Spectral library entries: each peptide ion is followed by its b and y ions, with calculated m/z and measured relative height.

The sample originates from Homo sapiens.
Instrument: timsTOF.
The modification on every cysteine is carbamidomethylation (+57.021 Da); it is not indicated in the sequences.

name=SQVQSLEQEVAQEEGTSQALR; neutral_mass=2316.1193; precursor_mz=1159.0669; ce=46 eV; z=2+
[443.225,687] <b4>
[574.331,431] <y5>
[732.400,440] <y7>
[772.384,550] <b7>
[861.442,999] <y8>
[900.442,495] <b8>
[990.485,871] <y9>
[1029.485,302] <b9>
[1128.553,825] <b10>
[1189.581,257] <y11>
[1199.590,999] <b11>
[1288.649,422] <y12>
[1417.692,431] <y13>
[1545.750,486] <y14>
[1585.734,339] <b14>
[1674.793,229] <y15>

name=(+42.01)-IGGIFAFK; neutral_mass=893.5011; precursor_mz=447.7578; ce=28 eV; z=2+
[294.181,211] <y2>
[365.218,205] <y3>
[512.287,263] <y4>
[601.334,291] <b6>
[625.371,152] <y5>
[682.392,999] <y6>

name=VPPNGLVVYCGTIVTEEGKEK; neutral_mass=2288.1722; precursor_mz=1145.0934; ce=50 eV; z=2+
[461.272,311] <y4>
[578.330,597] <b6>
[677.398,636] <b7>
[776.466,260] <b8>
[820.405,999] <y7>
[939.530,467] <b9>
[1190.626,402] <y11>
[1469.782,350] <b14>

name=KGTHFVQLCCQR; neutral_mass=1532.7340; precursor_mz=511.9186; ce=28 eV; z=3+
[286.153,458] <b5(2+)>
[303.178,556] <y2>
[312.123,473] <y4(2+)>
[335.687,580] <b6(2+)>
[368.665,541] <y5(2+)>
[399.716,877] <b7(2+)>
[424.230,517] <b4>
[432.694,468] <y6(2+)>
[456.259,609] <b8(2+)>
[463.208,838] <y3>
[536.274,268] <b9(2+)>
[571.299,366] <b5>
[616.289,439] <b10(2+)>
[623.239,541] <y4>
[624.292,380] <y9(2+)>
[670.367,604] <b6>
[674.816,512] <y10(2+)>
[703.327,556] <y11(2+)>
[736.323,999] <y5>
[798.426,205] <b7>
[864.381,736] <y6>
[911.510,331] <b8>
[963.450,302] <y7>
[1071.540,346] <b9>
[1110.518,151] <y8>

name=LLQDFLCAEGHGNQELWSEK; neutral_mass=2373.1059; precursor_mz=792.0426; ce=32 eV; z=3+
[227.175,260] <b2>
[355.234,393] <b3>
[363.187,217] <y3>
[396.200,185] <y6(2+)>
[470.261,107] <b4>
[617.329,225] <b5>
[642.802,254] <y11(2+)>
[642.806,320] <b11(2+)>
[730.413,139] <b6>
[742.842,104] <y13(2+)>
[791.393,500] <y6>
[792.367,999] <b14(2+)>
[822.857,228] <y14(2+)>
[879.399,133] <y15(2+)>
[952.933,370] <y16(2+)>
[1006.470,361] <b17(2+)>
[1010.447,248] <y17(2+)>
[1049.986,292] <b18(2+)>
[1074.476,497] <y18(2+)>
[1090.516,248] <y9>
[1131.018,312] <y19(2+)>

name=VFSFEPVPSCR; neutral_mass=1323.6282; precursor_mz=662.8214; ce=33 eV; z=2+
[247.144,586] <b2>
[334.176,500] <b3>
[481.245,626] <b4>
[519.234,533] <y4>
[610.287,293] <b5>
[618.303,853] <y5>
[715.356,999] <y6>
[844.398,486] <y7>
[991.467,619] <y8>
[1078.499,273] <y9>

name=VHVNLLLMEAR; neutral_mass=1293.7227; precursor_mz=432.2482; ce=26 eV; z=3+
[237.135,314] <b2>
[246.156,970] <y2>
[375.199,999] <y3>
[450.246,875] <b4>
[506.239,333] <y4>
[563.330,514] <b5>
[619.323,638] <y5>
[676.414,314] <b6>
[732.407,733] <y6>

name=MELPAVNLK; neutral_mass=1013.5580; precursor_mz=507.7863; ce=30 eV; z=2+
[260.197,162] <y2>
[261.090,294] <b2>
[374.174,183] <b3>
[374.240,166] <y3>
[471.227,173] <b4>
[473.308,213] <y4>
[544.345,96] <y5>
[641.333,96] <b6>
[641.398,999] <y6>
[754.482,179] <y7>
[755.376,98] <b7>
[883.525,60] <y8>